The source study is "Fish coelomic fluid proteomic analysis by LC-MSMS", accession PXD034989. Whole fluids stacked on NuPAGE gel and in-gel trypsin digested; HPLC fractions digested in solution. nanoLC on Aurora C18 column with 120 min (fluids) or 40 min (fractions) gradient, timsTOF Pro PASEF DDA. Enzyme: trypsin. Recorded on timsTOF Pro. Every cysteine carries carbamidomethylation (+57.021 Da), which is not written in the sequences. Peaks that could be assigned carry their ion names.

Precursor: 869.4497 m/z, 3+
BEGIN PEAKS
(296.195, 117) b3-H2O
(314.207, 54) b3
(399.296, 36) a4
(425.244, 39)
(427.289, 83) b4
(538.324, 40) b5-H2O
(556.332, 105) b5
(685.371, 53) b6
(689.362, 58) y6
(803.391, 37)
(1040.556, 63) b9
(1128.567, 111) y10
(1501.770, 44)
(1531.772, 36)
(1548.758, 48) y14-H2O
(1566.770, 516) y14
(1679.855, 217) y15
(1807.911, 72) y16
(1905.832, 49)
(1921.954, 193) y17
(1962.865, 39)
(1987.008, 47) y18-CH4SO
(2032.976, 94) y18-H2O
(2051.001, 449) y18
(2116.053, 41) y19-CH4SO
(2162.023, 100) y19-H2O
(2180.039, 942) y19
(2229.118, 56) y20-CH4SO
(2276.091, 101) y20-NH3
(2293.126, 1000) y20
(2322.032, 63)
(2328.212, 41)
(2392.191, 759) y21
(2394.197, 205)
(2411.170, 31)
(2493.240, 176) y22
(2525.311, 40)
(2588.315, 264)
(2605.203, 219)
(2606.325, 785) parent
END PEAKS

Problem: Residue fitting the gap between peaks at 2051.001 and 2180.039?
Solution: Observed difference: 129.038. Matching residue: glutamate (E). Residue mass: 129.043.

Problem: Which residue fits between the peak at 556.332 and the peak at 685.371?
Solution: The peaks are 129.039 apart, matching glutamate (E) with residue mass 129.043.

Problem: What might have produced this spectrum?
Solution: LTVLEENQIPHGFPNIDM[Oxidation]GPQLK
Confidence: 99%
Other contenders: none in contention